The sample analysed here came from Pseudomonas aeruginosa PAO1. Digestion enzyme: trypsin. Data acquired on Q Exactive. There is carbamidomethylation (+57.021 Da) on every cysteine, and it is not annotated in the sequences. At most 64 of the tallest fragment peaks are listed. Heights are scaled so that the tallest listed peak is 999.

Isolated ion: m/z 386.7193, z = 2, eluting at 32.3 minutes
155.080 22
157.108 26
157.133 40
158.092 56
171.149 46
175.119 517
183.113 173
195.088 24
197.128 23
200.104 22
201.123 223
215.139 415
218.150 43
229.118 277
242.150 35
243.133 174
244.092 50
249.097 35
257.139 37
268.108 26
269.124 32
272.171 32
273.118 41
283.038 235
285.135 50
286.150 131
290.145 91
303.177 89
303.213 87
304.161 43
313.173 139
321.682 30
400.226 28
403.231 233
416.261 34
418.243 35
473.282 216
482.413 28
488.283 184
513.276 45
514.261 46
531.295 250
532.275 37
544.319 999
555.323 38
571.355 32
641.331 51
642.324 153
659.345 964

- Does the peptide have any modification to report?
  Negative.

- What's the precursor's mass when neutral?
  Taking the proton mass 1.00728 off the m/z and then multiplying by 2 gives 771.424 Da.

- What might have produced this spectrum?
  {"IDAGIQR": "99%"}

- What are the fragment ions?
  544.319 = y5; 659.345 = y6; 175.119 = y1; 229.118 = b2; 201.123 = a2; 473.282 = y4; 642.324 = y6-17; 286.150 = y2-17; 303.177 = y2; 158.092 = y1-17; 641.331 = y6-18; 244.092 = internal-DAG; 242.150 = internal-IQ; 416.261 = y3; 157.108 = y1-18

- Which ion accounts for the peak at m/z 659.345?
  The ion observed at m/z 659.345 is y6. It represents the last 6 residues (DAGIQR), charge 1+.

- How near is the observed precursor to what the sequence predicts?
  Theory gives m/z 386.7192; the error is then +0.2 ppm.

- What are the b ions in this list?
  b2.